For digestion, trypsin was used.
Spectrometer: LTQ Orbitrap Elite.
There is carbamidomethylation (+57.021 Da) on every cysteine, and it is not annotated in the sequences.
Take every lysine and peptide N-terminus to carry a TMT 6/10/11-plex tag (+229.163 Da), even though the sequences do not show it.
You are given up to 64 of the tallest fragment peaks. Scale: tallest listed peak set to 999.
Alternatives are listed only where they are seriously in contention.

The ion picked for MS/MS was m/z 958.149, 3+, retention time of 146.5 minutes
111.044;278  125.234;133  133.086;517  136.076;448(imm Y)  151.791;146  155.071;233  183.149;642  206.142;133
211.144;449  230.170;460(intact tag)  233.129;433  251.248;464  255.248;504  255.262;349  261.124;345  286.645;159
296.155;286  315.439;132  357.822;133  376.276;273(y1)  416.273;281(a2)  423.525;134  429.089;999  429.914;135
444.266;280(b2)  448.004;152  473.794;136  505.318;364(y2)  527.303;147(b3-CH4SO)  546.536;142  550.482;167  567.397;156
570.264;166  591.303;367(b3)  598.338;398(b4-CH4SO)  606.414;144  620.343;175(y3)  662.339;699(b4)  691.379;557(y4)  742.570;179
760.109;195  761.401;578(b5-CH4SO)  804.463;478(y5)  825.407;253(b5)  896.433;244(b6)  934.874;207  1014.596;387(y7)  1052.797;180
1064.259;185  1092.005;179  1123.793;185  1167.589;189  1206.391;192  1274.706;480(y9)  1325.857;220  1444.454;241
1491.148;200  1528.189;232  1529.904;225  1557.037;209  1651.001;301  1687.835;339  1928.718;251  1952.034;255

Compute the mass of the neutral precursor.
With 1.00728 as the proton mass, (m/z − 1.00728) × 3 = 2871.425 Da.

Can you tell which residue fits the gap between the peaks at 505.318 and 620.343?
The residue matching the gap of 115.025 is aspartate (D), residue mass 115.027.

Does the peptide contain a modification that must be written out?
Yes, the peptide has oxidation on M3.

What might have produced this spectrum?
DVM[Oxidation]AYANEGDSSLPYPIIADEK
P(correct): 0.99

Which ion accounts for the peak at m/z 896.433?
mz=896.433; ion=b6; description=the first 6 residues (DVMAYA), charge 1+

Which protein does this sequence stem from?
Peroxiredoxin-6 (A0A3Q2E494), residues 84 to 105.